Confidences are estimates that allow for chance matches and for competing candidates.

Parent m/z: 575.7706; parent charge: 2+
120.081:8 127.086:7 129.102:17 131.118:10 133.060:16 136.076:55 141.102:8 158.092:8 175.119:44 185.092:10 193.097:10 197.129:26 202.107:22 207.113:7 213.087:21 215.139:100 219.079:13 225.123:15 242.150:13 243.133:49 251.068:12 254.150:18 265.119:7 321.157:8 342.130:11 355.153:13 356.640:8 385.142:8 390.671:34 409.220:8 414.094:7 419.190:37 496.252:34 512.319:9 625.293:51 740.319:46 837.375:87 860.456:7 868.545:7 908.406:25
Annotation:
immonium Y: 136.076
y(1)-NH3+: 158.092
y(1)+: 175.119
int. PD-CO: 185.092
int. PD: 213.087
a(2)+: 215.139
b(2)-H2O+: 225.123
b(2)+: 243.133
y(2)-NH3+: 321.157
int. PDE: 342.130
y(3)+: 409.220
y(7)++: 419.190
y(4)+: 496.252
y(5)+: 625.293
y(6)+: 740.319
y(7)+: 837.375
y(8)+: 908.406
ID: ELAPDESAYR 99%
Elemental formula: C49H75N13O19
Calculated mass: 1149.5302 Da
Stretches of unproven order: E1-L2, A8-Y9

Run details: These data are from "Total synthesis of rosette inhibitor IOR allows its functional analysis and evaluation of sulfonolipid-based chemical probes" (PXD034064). The protease used was trypsin.